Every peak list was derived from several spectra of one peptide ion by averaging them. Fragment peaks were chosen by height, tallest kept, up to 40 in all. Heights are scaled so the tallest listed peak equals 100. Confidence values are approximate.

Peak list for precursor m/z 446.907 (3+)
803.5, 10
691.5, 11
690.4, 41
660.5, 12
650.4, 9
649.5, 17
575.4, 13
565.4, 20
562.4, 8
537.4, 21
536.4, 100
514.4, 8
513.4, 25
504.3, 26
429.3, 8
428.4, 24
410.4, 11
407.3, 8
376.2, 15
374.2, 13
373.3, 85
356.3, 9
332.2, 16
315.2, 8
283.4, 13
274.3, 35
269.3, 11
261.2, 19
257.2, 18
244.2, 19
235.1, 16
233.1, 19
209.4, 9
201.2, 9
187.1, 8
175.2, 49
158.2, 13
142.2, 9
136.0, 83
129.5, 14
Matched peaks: Y immonium (136.0) | y1-NH3 (158.2) | y1 (175.2) | b2 (244.2) | y2-NH3 (257.2) | y2 (274.3) | y3-NH3 (356.3) | y3 (373.3) | y3 13C (374.2) | b4 (504.3) | y4 (536.4) | y4 13C (537.4) | b5 (575.4) | y5 (649.5) | y5 13C (650.4) | b6 (690.4) | b6 13C (691.5) | b7 (803.5)
Candidate: KDPYADLYVVR [99%]
Modifications: none
Formula: C62H95N15O18
Theoretical neutral mass: 1337.6980 Da
Bond coverage: 8 of 10
Residues the ladder does not order: K1-D2, P3-Y4

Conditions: The sample derives from Zea mays. Ions fragmented via HCD. Expect fragment mass errors of up to 0.5 m/z.